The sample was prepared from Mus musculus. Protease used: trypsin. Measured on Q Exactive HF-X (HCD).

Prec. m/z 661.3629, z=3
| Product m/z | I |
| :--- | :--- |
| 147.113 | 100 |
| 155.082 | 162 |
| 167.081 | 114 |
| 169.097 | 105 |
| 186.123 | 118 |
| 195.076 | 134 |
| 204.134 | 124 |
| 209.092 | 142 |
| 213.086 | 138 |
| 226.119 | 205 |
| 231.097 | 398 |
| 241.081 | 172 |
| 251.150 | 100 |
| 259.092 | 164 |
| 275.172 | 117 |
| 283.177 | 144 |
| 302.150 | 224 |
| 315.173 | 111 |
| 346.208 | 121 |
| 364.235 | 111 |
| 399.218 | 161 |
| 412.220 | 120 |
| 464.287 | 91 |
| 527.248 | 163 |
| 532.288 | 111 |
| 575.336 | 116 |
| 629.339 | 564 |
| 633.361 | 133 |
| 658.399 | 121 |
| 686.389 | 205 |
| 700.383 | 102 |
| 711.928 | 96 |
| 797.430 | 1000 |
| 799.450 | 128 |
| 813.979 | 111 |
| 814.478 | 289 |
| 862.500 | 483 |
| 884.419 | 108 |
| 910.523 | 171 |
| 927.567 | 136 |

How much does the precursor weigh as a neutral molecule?
It is 1981.067 Da, since (m/z − 1.00728) × 3 gives that value.

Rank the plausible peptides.
#1 EEPGFLTGLKIPAPWAAGK 99%

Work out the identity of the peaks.
* 147.11 = y1
* 155.08 = internal-PG
* 169.10 = internal-PA
* 186.12 = y2-H2O
* 204.13 = y2
* 231.10 = a2
* 241.08 = b2-H2O
* 259.09 = b2
* 275.17 = y3
* 302.15 = internal-PGF
* 315.17 = y6++
* 346.21 = y4
* 399.22 = y8++
* 532.29 = y5
* 575.34 = y17+++
* 629.34 = y6
* 700.38 = y7
* 711.93 = y14++
* 797.43 = y8
* 813.98 = y16++
* 862.50 = y17++
* 910.52 = y9